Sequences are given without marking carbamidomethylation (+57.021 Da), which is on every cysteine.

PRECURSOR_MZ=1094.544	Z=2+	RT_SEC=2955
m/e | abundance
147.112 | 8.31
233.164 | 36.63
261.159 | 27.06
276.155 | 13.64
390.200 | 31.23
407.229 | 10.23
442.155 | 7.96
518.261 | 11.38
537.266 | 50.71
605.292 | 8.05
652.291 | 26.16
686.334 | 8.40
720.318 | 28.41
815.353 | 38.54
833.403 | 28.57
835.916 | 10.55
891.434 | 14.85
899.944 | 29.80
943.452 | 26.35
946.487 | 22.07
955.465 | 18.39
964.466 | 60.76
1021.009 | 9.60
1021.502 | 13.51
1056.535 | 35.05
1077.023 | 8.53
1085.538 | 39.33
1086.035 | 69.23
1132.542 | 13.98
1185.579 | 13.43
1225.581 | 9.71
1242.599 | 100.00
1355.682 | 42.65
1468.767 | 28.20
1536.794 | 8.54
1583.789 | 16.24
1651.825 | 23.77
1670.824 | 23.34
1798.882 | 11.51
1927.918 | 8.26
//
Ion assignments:
147.112  y1
276.155  y2
537.266  y4
652.291  y5
815.353  y6
943.452  y7
1056.535  y8
1185.579  y9
1242.599  y10
1355.682  y11
1468.767  y12
1583.789  y13
1670.824  y14
835.916  y14(2+)
1927.918  y16
964.466  y16(2+)
1021.009  y17(2+)
261.159  b2
390.200  b3
518.261  b4
605.292  b5
720.318  b6
833.403  b7
946.487  b8
1132.542  b10
1536.794  b13
1651.825  b14
1798.882  b15
899.944  b15(2+)
1225.581  y10-NH3
955.465  y16-H2O(2+)
891.434  b15-NH3(2+)
233.164  a2
1085.538  parent-H2O(2+)
1086.035  parent-NH3(2+)
1021.502  y17(2+)+i
Leading candidate: FIEQSDLLGELKYDFNEK
P(correct): 0.99
Other candidates: none in contention
Molecular formula: C100H150N22O33; Theoretical neutral mass: 2187.0736 Da; Precursor neutral mass: 2187.073 Da; Residues the ladder does not order: none

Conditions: Conditions of this sample: run type: standard. Dissociation method: HCD. Material: synthetic peptides.